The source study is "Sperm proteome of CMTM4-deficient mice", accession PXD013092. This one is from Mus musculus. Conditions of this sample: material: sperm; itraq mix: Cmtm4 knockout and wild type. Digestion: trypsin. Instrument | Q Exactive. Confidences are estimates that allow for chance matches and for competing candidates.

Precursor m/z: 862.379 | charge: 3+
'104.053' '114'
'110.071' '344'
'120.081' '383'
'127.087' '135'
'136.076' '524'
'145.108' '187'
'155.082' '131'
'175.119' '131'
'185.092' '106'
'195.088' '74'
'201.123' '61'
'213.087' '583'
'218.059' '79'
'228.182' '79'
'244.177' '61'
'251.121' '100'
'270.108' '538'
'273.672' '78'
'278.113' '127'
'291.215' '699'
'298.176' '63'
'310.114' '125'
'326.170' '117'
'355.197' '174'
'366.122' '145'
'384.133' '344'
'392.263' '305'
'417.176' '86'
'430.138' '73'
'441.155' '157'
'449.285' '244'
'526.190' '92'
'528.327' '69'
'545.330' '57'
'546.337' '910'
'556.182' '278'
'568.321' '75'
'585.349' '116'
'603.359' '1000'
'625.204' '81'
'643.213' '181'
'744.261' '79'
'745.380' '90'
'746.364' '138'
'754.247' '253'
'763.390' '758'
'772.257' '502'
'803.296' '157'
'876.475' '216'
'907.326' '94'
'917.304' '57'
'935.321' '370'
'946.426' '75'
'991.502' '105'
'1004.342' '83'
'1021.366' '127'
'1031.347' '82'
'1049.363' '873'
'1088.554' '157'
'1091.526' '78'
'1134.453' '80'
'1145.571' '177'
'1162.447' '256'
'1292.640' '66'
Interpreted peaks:
mz,ion
291.215,y1 +K[iTRAQ4plex]
392.263,y2 +T
449.285,y3 +G
546.337,y4 +P
273.672,y4 2+
603.359,y5 +G
763.390,y6 +C[Carbamidomethyl]
876.475,y7 +I
991.502,y8 +D
1088.554,y9 +P
1145.571,y10 +G
1292.640,y11 +F
384.133,b3 +DMH
441.155,b4 +G
556.182,b5 +D
643.213,b6 +S
772.257,b7 +E
935.321,b8 +Y
1049.363,b9 +N
1162.447,b10 +I
528.327,y4-H2O
585.349,y5-H2O
745.380,y6-H2O
746.364,y6-NH3
366.122,b3-H2O
625.204,b6-H2O
754.247,b7-H2O
917.304,b8-H2O
1031.347,b9-H2O
744.261,a7
907.326,a8
1021.366,a9
1134.453,a10
127.087,int. GP-CO
155.082,int. GP
185.092,int. PD-CO
195.088,int. HG
213.087,int. PD
218.059,int. C[Carbamidomethyl]G
270.108,int. GPD
278.113,int. YN
310.114,int. HGD
326.170,int. PDI
417.176,int. FGPD
104.053,imm(M)
110.071,imm(H)
120.081,imm(F)
136.076,imm(Y)
145.108,intact tag
Candidate: DMHGDSEYNIMFGPDIC[Carbamidomethyl]GPGTK[iTRAQ4plex]
Confidence in the match: near certain, 99%
Modifications: carbamidomethylation on C17 and an iTRAQ 4-plex tag on K22
Calculated mass: 2584.1154 Da
Cleavages seen: 19 of 21
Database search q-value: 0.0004
Protein: Calreticulin (Calr, P14211)
Position in protein: 121-142
Stretches of unproven order: D1-H3